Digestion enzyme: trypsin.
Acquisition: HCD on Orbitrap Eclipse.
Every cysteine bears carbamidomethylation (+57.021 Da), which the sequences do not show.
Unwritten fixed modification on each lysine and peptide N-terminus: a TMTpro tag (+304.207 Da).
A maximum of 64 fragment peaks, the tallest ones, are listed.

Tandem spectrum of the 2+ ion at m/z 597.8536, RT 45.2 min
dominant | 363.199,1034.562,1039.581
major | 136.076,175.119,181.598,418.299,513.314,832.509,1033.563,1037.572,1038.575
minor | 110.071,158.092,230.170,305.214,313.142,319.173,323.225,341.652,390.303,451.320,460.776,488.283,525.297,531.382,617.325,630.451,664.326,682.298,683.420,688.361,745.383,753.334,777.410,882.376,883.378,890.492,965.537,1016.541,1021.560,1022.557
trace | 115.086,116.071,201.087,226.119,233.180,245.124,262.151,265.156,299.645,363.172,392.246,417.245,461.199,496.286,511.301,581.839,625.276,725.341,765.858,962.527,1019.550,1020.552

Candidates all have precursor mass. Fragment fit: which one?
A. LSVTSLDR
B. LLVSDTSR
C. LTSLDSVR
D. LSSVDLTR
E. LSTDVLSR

Candidate B: LLVSDTSR.

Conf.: 99%
Matched peaks:
- 158.09: y1-NH3
- 175.12: y1
- 245.12: y2-NH3
- 262.15: y2
- 305.21: tag ion
- 363.20: y3
- 390.30: a1
- 418.30: b1
- 461.20: y4-NH3
- 531.38: b2
- 630.45: b3
- 664.33: y6
- 777.41: y7
- 832.51: b5